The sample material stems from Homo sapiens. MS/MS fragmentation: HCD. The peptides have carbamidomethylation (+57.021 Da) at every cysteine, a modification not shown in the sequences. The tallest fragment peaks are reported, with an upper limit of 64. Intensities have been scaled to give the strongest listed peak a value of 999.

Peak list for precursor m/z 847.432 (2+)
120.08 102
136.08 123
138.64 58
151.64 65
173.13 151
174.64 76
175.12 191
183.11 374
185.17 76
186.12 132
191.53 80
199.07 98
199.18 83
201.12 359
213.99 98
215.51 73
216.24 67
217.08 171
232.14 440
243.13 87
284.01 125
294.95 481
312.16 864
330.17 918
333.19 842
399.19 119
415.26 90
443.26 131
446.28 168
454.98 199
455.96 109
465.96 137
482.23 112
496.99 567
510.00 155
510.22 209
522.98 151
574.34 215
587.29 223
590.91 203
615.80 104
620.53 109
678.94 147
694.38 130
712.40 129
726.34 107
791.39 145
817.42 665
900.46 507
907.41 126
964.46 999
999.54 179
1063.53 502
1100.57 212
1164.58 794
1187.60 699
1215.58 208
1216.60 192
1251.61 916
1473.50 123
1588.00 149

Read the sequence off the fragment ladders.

The precursor ion at m/z 847.432 carries charge 2+, so its neutral mass is 1692.849 Da.

y series | from C-terminus | start H2O + H+ (19.018):
y1 175.12: +156.10 = R
y2 232.14: +57.02 = G
y3 333.19: +101.05 = T
y4 446.28: +113.09 = L/I
y5 574.34: +128.06 = Q
y7 817.42: +243.08 = a gap that could be D + Q, or E + N
y8 964.46: +147.04 = M(+15.99)
y9 1063.53: +99.07 = V
y10 1164.58: +101.05 = T
y11 1251.61: +87.03 = S
What remains between the final y ion and the whole peptide (MH+)? 442.25 = a stretch that the mass alone does not identify

The b ions, taken from the N-terminus, build up from a proton (1.007):
b2 201.12: +200.11 = a gap that could be L/I + S, or T + V
b3 330.17: +129.05 = E
b4 443.26: +113.09 = L/I

So far the sequence reads <200.11>ELSTVM(+15.99)<243.08>QLTGR, with masses in place of the unread parts. Any L could be I.

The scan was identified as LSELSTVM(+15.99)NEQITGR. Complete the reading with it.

200.11 = LS (calculated 200.116)
243.08 = NE (calculated 243.086)
Calculated mass 1692.835 Da; observed 1692.849 Da.

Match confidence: 99%
Interpreted peaks: 964.46 y8; 330.17 b3; 1251.61 y11; 312.16 b3-18; 333.19 y3; 1164.58 y10; 1187.60 y11-64; 817.42 y7; 900.46 y8-64; 1063.53 y9; 232.14 y2; 183.11 b2-18; 201.12 b2; 574.34 y5; 1100.57 y10-64; 175.12 y1; 999.54 y9-64; 217.08 internal SE; 446.28 y4; 173.13 a2; 443.26 b4; 712.40 b7-18; 199.07 internal SE-18; 415.26 a4; 243.13 internal EL